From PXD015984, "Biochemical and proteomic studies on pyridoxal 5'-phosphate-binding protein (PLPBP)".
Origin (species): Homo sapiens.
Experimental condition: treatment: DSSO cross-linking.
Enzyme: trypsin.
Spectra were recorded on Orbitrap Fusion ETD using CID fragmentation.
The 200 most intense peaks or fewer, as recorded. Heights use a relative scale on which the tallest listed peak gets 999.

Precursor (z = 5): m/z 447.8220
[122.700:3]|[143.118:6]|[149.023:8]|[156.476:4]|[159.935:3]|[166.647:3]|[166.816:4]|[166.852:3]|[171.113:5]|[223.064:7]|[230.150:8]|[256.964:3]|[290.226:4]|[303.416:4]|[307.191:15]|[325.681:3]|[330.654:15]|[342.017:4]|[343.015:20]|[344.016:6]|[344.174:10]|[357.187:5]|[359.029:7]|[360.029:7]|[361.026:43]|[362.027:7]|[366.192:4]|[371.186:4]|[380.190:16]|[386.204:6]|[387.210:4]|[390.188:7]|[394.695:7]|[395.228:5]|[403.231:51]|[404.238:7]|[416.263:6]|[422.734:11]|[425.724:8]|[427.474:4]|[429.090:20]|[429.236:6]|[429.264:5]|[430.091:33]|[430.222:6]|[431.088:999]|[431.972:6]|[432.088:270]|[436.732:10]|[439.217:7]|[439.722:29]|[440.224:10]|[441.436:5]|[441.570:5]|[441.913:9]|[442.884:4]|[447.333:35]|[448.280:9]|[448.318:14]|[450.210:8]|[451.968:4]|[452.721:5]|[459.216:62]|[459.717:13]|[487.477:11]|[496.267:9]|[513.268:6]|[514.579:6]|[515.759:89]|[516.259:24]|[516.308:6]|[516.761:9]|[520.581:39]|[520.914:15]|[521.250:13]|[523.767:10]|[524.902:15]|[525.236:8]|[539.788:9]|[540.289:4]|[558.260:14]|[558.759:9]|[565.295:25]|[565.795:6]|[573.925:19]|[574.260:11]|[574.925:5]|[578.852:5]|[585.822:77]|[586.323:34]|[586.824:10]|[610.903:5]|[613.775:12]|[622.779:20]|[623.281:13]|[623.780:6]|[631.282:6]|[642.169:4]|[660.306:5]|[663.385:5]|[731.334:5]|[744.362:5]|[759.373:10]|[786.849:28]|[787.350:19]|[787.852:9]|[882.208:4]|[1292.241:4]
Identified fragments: 143.118 [a2], 171.113 [b2], 386.204 [y4-NH3], 390.188 [b7^2], 403.231 [y4], 404.238 [y4+i], 439.722 [b8^2], 440.224 [b8^2+i], 496.267 [b9^2], 558.260 [y10^2], 558.759 [y10^2+i], 613.775 [y11-H2O^2], 622.779 [y11^2], 623.281 [y11^2+i], 623.780 [y11^2+2i], 663.385 [y6], 786.849 [b14^2], 787.350 [b14^2+i], 787.852 [b14^2+2i]
Leading candidate: LGEHNIDVLEGNEQFINAAK + an aluminium ion in place of three protons (+23.958 Da) (site open) (40%)
Observed mass: 2234.074 Da